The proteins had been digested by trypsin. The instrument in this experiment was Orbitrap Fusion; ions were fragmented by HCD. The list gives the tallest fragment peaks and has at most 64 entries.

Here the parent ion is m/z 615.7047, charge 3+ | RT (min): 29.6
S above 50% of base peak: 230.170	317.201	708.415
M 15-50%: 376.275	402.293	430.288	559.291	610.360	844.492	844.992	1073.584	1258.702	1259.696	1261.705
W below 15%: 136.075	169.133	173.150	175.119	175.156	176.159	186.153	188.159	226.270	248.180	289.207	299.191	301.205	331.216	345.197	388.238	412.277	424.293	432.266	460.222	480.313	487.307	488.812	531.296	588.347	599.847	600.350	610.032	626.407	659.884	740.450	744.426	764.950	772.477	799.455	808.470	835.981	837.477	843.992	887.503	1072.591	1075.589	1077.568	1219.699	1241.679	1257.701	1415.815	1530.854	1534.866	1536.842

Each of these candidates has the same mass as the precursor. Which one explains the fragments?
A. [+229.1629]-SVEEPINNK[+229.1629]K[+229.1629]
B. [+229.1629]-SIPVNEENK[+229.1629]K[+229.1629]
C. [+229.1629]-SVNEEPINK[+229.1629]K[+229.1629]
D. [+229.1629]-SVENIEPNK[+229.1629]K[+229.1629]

Answer: B
Counting the matched b and y ions gives 4 for A, 13 for B, 4 for C and 4 for D.

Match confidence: 99%
Assigned peaks: [(230.170, "whole tag"), (317.201, "b1"), (708.415, "y8²⁺"), (430.288, "b2"), (402.293, "a2"), (376.275, "y1"), (610.360, "y6²⁺"), (289.207, "a1"), (424.293, "y3²⁺"), (610.032, "precursor-NH3³⁺"), (1415.815, "y8"), (626.407, "b4"), (659.884, "y7²⁺"), (1219.699, "y6"), (412.277, "b2-H2O"), (488.812, "y4²⁺"), (764.950, "y9²⁺"), (740.450, "b5")]